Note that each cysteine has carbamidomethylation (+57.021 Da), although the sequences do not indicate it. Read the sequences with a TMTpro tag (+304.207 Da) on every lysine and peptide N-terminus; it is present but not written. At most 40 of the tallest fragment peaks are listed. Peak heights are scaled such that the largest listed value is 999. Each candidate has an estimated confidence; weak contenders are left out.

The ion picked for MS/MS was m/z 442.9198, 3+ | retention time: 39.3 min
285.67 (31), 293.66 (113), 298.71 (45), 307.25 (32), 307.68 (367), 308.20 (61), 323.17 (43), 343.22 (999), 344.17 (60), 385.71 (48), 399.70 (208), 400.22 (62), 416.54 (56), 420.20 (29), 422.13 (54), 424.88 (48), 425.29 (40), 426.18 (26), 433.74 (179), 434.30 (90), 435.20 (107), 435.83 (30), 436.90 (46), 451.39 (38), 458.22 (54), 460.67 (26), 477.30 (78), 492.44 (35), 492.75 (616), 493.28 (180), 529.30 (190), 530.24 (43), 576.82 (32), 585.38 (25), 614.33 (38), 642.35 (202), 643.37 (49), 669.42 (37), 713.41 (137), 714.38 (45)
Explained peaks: 343.22 = y3, 458.22 = y4, 529.30 = y5, 642.35 = y6, 713.41 = y7, 477.30 = b2, 614.33 = b3, 307.68 = b3++, 399.70 = b5++, 435.20 = b6++, 492.75 = b7++, 576.82 = b9++, 530.24 = y5 iso1, 643.37 = y6 iso1, 714.38 = y7 iso1
Peptide call: ATHALADPAR
Est. probability: 0.99
Molecular formula: C51[13C]7H96N16[15N]2O17 | Monoisotopic mass: 1325.7376 Da | Error: -0.1 ppm | Bond coverage: 7 of 9

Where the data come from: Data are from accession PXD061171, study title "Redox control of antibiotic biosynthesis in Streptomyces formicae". The sample under study is from Streptomyces formicae. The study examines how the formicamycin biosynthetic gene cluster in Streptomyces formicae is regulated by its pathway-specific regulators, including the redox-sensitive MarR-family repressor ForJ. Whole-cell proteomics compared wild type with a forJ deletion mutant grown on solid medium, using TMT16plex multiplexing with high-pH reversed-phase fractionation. Proteins were proteolysed with trypsin. Recorded with CID fragmentation (instrument: Orbitrap Eclipse). The fragment scans are low resolution (about ±0.5 m/z).